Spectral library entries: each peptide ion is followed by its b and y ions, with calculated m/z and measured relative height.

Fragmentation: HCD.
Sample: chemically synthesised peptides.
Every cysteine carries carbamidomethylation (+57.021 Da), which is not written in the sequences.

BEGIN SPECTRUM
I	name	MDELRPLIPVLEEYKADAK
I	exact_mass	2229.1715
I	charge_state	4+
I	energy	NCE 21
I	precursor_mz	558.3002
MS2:
147.113|20 (y1)
218.150|267 (y2)
247.075|142 (b2)
323.155|21 (b5++)
348.190|21 (y6++)
376.117|30 (b3)
404.214|12 (y4)
412.711|11 (y7++)
421.559|415 (y11+++)
428.223|94 (b7++)
477.232|11 (y8++)
484.765|299 (b8++)
529.299|21 (y14+++)
533.292|27 (b9++)
533.774|49 (y9++)
581.333|29 (y15+++)
582.826|31 (b10++)
583.309|33 (y10++)
619.028|101 (y16+++)
631.835|918 (y11++)
633.341|46 (b16+++)
639.368|23 (b11++)
645.302|24 (b5)
662.042|377 (y17+++)
671.684|51 (b17+++)
688.377|28 (y12++)
695.363|28 (b18+++)
695.372|28 (y6)
700.384|999 (y18+++)
703.889|14 (b12++)
744.919|55 (y13++)
793.445|18 (y14++)
824.415|15 (y7)
855.439|142 (b7)
953.457|11 (y8)
968.523|190 (b8)
1066.542|17 (y9)
END SPECTRUM

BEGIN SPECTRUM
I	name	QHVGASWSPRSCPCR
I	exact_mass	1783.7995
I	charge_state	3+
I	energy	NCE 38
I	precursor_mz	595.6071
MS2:
175.119|253 (y1)
266.125|102 (b2)
365.193|63 (b3)
432.202|82 (y3)
466.713|90 (y7++)
510.229|19 (y8++)
592.233|24 (y4)
603.269|59 (y9++)
646.785|160 (y10++)
679.265|104 (y5)
682.303|125 (y11++)
710.814|999 (y12++)
760.348|999 (y13++)
828.878|20 (y14++)
1363.599|20 (y11)
END SPECTRUM

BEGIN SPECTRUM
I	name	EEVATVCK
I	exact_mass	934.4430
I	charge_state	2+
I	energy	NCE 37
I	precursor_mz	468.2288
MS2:
147.113|357 (y1)
259.092|234 (b2)
307.143|999 (y2)
406.212|289 (y3)
507.260|436 (y4)
578.297|775 (y5)
677.365|257 (y6)
END SPECTRUM

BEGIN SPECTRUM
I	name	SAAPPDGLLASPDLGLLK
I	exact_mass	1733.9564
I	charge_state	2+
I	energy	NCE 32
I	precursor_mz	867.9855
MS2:
147.113|260 (y1)
159.076|58 (b2)
230.114|134 (b3)
260.197|353 (y2)
327.166|999 (b4)
373.281|71 (y3)
424.219|58 (b5)
430.302|208 (y4)
539.246|95 (b6)
543.386|384 (y5)
704.906|300 (y14++)
709.352|159 (b8)
753.432|350 (y15++)
755.466|636 (y7)
842.498|649 (y8)
893.473|95 (b10)
913.535|671 (y9)
980.505|92 (b11)
1026.619|621 (y10)
1139.703|103 (y11)
1196.725|253 (y12)
1311.752|176 (y13)
1408.805|956 (y14)
END SPECTRUM

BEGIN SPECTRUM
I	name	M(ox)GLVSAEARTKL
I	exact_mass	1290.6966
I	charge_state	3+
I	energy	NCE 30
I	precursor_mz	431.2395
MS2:
132.102|326 (y1)
205.064|220 (b2)
260.197|83 (y2)
294.695|340 (y5++)
318.148|382 (b3)
359.216|82 (y6++)
394.735|239 (y7++)
438.251|999 (y8++)
487.785|741 (y9++)
572.838|158 (y11++)
588.383|247 (y5)
717.425|354 (y6)
788.462|301 (y7)
875.495|476 (y8)
974.563|71 (y9)
END SPECTRUM